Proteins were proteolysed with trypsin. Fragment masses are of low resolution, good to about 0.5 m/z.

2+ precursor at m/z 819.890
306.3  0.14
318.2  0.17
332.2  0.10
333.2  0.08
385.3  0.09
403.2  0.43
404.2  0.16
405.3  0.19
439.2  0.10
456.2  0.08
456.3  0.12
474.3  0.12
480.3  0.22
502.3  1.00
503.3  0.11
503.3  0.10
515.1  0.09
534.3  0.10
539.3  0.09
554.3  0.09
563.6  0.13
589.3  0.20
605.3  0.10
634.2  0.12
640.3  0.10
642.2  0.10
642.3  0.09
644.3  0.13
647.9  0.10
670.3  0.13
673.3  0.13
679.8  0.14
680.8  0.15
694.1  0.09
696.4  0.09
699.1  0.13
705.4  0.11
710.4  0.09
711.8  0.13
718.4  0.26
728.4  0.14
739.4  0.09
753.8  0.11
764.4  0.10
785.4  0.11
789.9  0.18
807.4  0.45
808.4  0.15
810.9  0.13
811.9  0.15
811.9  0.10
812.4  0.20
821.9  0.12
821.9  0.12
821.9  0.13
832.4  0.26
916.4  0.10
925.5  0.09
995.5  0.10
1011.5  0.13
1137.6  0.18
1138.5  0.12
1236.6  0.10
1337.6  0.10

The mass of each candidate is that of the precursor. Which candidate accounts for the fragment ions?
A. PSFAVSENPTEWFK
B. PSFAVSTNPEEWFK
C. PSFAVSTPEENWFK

It's A: PSFAVSENPTEWFK. b and y ions with a match: 11 for A, 7 for B and 8 for C.

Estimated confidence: 0.99
Fragment assignments: {"b3": 332.2, "b4-H2O": 385.3, "b4": 403.2, "b4+i": 404.2, "a5": 474.3, "y3": 480.3, "b5": 502.3, "b5+i": 503.3, "b6": 589.3, "y5": 710.4, "b7": 718.4, "y6": 807.4, "y6+i": 808.4, "precursor-H2O^2": 810.9, "b8": 832.4, "y9": 1137.6, "y9+i": 1138.5, "y10": 1236.6}